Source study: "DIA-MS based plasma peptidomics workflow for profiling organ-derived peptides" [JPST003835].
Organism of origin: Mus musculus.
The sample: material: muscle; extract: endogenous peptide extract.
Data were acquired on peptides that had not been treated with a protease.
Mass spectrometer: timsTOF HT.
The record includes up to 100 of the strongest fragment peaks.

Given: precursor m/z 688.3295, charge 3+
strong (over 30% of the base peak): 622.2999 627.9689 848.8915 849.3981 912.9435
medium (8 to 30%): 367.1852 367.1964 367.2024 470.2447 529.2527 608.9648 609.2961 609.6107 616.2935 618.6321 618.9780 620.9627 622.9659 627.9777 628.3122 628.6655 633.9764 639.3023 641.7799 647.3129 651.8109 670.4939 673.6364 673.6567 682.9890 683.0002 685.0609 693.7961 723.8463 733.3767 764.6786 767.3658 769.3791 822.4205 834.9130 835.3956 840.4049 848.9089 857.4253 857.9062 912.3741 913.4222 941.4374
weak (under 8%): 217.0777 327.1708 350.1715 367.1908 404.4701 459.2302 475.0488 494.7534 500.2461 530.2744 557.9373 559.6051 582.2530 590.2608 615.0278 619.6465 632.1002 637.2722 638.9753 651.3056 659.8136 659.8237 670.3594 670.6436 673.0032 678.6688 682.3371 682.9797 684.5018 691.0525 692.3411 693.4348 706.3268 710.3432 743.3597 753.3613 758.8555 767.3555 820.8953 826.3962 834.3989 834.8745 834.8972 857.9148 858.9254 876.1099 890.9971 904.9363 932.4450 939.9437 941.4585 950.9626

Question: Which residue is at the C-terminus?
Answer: Y = tyrosine.

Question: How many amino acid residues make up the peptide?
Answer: Number of residues: 17.

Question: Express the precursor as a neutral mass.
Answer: Take the m/z, subtract 1.00728, multiply what remains by 3, and you get 2061.967 Da.

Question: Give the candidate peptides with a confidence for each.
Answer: GQQRQYGQERSQSYKGY
Match probability: 99%

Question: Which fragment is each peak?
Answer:
| m/z | ion |
|---|---|
| 350.1715 | y3-NH3 |
| 367.1964 | y3 |
| 459.2302 | int. RSQS |
| 470.2447 | b4 |
| 494.7534 | y8++ |
| 529.2527 | b9-H2O++ |
| 616.2935 | b10++ |
| 651.3056 | b11-NH3++ |
| 651.8109 | y11++ |
| 659.8136 | b11++ |
| 682.3371 | p-H2O+++ |
| 723.8463 | b12++ |
| 743.3597 | b6-H2O |
| 758.8555 | b13-NH3++ |
| 767.3658 | b13++ |
| 848.8915 | b14++ |
| 849.3981 | b14++ M+1 |
| 912.9435 | b15++ |
| 932.4450 | b16-H2O++ |
| 941.4585 | b16++ |

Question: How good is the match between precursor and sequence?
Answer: Taking 688.3278 as the calculated m/z, the error equals +2.4 ppm.

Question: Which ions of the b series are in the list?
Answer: b4, b10, b11, b12, b13, b14, b15 and b16.

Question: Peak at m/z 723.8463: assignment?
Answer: Ion b12++ is the peak at m/z 723.8463: the first 12 residues (GQQRQYGQERSQ), charge 2+.